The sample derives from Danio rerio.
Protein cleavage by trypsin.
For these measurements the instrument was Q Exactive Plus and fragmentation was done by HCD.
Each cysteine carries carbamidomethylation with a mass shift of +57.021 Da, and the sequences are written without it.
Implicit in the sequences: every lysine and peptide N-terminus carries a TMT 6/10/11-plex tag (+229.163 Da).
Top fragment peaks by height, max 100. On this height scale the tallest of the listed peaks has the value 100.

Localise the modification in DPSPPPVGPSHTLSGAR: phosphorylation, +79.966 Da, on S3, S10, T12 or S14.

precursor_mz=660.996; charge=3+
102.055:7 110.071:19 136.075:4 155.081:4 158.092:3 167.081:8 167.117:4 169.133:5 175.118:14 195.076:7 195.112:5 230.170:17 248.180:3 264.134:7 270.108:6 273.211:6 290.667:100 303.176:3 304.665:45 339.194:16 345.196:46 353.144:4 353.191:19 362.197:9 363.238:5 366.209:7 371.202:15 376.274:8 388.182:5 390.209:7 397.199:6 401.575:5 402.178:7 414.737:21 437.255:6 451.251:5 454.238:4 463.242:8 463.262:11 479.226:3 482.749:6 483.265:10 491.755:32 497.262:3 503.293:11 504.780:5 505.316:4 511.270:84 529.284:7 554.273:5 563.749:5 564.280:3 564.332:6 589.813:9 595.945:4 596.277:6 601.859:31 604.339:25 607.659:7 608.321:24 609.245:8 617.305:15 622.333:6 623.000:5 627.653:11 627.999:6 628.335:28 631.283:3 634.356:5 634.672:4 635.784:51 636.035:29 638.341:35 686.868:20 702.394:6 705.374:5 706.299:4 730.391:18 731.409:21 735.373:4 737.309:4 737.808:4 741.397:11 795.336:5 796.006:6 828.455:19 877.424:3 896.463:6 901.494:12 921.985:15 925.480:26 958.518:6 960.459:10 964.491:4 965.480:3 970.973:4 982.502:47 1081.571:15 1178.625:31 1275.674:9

The signal assigned to y10^2 at 491.755, y13^2 at 638.341 and y10 at 982.502 is compatible with S3 and not with S10. Looking at y10^2 at 491.755, y13^2 at 638.341 and y10 at 982.502, the match is with S3, not with T12. The modification must be on S3, not on S14, to fit y10^2 at 491.755, y13^2 at 638.341 and y10 at 982.502. The site is S3: DPS[+79.9663]PPPVGPSHTLSGAR.

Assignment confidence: 99%
Peak labels:
* 511.27 = b3-H3PO4
* 982.50 = y10
* 345.20 = b1
* 638.34 = y13^2
* 491.76 = y10^2
* 1178.63 = y12
* 628.34 = parent-H3PO4^3
* 925.48 = y9
* 604.34 = y6
* 608.32 = b4-H3PO4
* 686.87 = y14^2
* 110.07 = imm. H
* 230.17 = tag ion
* 1081.57 = y11
* 371.20 = y7^2
* 175.12 = y1
* 901.49 = b7-H3PO4
* 503.29 = y5
* 741.40 = y7
* 362.20 = y7-H2O^2
* 589.81 = y12^2
* 1275.67 = y13
* 609.25 = b3
* 463.24 = y9^2
* 390.21 = y4
* 958.52 = b8-H3PO4
* 482.75 = y10-H2O^2
* 195.11 = int PP
* 705.37 = b5-H3PO4
* 155.08 = int GP
* 706.30 = b4
* 964.49 = y10-H2O
* 454.24 = y9-H2O^2
* 167.12 = int PP-CO
* 303.18 = y3
* 965.48 = y10-NH3
* 158.09 = y1-NH3